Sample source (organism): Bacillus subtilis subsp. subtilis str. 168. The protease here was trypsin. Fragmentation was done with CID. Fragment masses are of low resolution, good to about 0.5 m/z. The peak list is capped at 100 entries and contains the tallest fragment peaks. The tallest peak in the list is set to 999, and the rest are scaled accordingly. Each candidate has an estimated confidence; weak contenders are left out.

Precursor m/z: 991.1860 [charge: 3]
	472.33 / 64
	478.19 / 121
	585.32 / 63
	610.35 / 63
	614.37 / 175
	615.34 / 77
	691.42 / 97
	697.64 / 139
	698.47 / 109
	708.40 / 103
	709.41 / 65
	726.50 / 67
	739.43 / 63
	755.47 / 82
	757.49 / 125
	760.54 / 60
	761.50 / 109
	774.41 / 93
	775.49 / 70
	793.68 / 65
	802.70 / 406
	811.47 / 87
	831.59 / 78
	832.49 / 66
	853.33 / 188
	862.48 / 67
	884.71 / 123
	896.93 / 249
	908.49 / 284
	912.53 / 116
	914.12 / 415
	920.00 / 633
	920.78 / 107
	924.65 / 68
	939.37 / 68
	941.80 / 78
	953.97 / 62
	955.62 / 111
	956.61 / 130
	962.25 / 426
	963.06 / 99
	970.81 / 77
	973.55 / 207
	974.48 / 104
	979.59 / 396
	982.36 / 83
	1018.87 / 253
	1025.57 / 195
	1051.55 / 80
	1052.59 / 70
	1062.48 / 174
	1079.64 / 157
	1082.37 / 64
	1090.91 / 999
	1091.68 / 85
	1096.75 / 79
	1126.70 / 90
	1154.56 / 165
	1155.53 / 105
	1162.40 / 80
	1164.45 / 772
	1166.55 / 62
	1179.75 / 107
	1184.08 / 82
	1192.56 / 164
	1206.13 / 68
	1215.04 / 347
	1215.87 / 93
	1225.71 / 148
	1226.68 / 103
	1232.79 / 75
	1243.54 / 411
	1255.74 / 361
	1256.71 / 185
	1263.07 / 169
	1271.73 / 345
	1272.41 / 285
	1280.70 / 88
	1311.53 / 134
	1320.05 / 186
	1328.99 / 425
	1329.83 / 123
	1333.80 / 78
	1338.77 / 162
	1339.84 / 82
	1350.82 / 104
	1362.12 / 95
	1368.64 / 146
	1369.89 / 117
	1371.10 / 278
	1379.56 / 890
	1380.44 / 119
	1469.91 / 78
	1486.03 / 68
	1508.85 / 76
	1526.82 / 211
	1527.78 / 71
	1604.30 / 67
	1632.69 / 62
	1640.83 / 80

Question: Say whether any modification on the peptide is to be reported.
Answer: Negative.

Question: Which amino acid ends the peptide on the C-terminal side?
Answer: K = lysine.

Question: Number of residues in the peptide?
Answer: 29 residues.

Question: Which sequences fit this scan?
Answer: TITNGGTFGSLMSTPILNSPQVGILGMHK (confidence 99%)

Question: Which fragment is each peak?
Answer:
y4 472.33
y5 585.32
y13++ 697.64
y7 755.47
b8-H2O 774.41
y15++ 802.70
y16++ 853.33
y17++ 896.93
a10 908.49
y27+++ 920.00
y18++ 962.25
y9 982.36
y19++ 1018.87
y20++ or y10-NH3 1062.48
y10 1079.64
y21++ 1090.91
y22++ 1164.45
y11 1166.55
y23++ 1215.04
y24++ 1243.54
y25++ 1271.73
y12 1280.70
y26++ 1328.99
b14 1368.64
y27++ 1379.56

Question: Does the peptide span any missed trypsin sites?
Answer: The peptide contains none.

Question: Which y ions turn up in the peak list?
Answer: y4, y5, y7, y9, y10, y11, y12, y13, y15, y16, y17, y18, y19, y21, y22, y23, y24, y25, y26 and y27.